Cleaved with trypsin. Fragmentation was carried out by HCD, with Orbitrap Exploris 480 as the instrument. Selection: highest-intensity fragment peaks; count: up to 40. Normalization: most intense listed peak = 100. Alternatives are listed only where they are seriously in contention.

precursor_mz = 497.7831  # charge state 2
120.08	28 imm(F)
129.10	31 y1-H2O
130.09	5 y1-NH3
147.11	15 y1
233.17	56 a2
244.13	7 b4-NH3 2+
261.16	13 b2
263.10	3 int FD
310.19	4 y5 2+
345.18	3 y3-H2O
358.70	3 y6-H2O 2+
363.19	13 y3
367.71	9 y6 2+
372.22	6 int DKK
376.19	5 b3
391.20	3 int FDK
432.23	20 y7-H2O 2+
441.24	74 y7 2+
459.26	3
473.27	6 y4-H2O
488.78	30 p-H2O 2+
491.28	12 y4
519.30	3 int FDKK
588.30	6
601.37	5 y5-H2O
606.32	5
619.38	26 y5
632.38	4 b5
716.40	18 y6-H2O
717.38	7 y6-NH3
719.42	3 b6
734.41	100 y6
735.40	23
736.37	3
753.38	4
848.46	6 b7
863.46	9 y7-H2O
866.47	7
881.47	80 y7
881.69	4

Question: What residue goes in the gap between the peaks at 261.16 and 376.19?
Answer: The interval measures 115.03 and matches aspartate (D), residue mass 115.03.

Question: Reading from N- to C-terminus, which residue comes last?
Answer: Lysine, written K.

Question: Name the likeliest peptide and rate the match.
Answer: IFDKKSEK (99%)

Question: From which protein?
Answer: 2-amino-3,7-dideoxy-D-threo-hept-6-ulosonate synthase (aroA', Q6LZE3, Methanococcus maripaludis), residues 19 to 26.

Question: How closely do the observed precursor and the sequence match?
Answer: Theoretical m/z 497.7820; mass error +2.2 ppm.

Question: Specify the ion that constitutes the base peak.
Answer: m/z 734.41 is y6: the last 6 residues (DKKSEK), charge 1+.